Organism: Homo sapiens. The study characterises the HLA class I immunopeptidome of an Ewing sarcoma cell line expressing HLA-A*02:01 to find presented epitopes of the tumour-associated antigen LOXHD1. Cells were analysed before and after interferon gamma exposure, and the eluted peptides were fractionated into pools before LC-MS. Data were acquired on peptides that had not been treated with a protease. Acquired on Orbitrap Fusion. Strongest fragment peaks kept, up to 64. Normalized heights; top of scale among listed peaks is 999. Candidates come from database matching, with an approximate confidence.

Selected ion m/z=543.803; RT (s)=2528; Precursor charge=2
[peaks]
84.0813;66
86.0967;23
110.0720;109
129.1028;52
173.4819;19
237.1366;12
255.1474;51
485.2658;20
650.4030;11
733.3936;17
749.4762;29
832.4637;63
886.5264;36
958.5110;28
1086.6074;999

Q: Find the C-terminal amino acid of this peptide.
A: Valine, written V.

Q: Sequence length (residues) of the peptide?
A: 9 amino acid residues.

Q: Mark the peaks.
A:
84.0813,Imm-K-NH3
86.0967,Imm-L/I
110.0720,Imm-H
237.1366,y2-H2O
255.1474,y2
485.2658,b8++
733.3936,b6
832.4637,b7
958.5110,y8
1086.6074,precursor

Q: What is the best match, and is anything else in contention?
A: KAQEYLVHV, probability 0.99

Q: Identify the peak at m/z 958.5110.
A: At m/z 958.5110 the ion is y8, which denotes the last 8 residues (AQEYLVHV), charge 1+.

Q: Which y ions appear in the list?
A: y2 and y8.